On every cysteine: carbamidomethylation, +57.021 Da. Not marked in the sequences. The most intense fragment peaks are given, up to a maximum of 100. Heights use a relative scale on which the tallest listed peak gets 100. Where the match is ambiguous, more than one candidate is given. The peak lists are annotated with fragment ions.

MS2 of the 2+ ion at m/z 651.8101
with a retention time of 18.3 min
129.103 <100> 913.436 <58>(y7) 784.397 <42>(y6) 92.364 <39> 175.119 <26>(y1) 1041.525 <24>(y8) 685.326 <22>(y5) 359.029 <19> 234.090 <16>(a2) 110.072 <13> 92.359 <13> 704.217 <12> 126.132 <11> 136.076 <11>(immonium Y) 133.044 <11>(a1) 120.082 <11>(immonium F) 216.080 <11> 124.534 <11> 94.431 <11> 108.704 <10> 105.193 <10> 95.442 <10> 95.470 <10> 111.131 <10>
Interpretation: CTKEVYFAER - high
Mods: only the fixed ones
Monoisotopic mass: 1301.6074 Da
Backbone bonds with an ion: 5 of 9
From protein: Cysteine-rich protein 1 (CRIP1, C0H7Q9)
Protein positions: 58-67
Precursor neutral mass: 1301.606 Da
Residues the ladder does not order: C1-T2, Y6-E9

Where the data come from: Sample species: Salmo salar. Sample conditions: material: skin mucus; time: 7 weeks of feeding. Digestion: trypsin. The instrument was Q Exactive, and the fragmentation method was HCD.